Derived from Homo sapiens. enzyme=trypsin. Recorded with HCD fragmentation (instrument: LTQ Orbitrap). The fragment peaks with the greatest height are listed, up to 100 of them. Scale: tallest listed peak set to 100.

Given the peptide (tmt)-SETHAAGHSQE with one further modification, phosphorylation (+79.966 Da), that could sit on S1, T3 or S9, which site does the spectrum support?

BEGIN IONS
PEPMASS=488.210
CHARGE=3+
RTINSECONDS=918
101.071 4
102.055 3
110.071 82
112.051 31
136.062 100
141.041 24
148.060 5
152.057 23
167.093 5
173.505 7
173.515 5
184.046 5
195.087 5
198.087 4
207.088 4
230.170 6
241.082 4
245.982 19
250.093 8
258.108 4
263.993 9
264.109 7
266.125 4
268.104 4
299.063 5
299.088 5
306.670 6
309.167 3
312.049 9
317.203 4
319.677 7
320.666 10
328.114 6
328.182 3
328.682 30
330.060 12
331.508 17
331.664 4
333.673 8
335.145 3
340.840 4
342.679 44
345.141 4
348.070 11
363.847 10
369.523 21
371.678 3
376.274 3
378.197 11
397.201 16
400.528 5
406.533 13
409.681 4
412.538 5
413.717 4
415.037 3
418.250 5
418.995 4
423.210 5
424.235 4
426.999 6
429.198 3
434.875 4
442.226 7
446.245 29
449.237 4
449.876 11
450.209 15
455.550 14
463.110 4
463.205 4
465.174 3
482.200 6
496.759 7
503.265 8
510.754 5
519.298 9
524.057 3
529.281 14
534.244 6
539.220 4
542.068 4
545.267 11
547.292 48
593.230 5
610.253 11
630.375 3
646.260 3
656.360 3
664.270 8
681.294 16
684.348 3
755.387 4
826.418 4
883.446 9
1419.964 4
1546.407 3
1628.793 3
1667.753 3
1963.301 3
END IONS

A modification at S9 accounts for b4++ at 342.679, b5++ at 378.197 and b3 at 547.292, whereas one at T3 does not. When tested against b4++ at 342.679, b2 at 446.245 and b3 at 547.292, the placement at S9 holds and the placement at S1 does not. S9 is the site: (tmt)-SETHAAGHS(ph)QE.

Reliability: almost certain, 99%
Marked peaks:
110.07 immonium H
547.29 b3
342.68 b4++
446.25 b2
681.29 y7-H3PO4
455.55 prec-H3PO4+++
529.28 b3-H2O
545.27 b9-H3PO4++
610.25 y6-H3PO4
378.20 b5++
519.30 a3
883.45 b7
333.67 b4-H2O++
442.23 b7++
230.17 cleaved tag
418.25 a2
510.75 b8++
148.06 y1
409.68 y8-H3PO4++
413.72 b6++
101.07 immonium Q
258.11 y2-H2O
345.14 y3-H3PO4
755.39 b5
539.22 y5-H3PO4
826.42 b6
266.13 internal AGH
317.20 b1
656.36 a4
102.06 immonium E
684.35 b4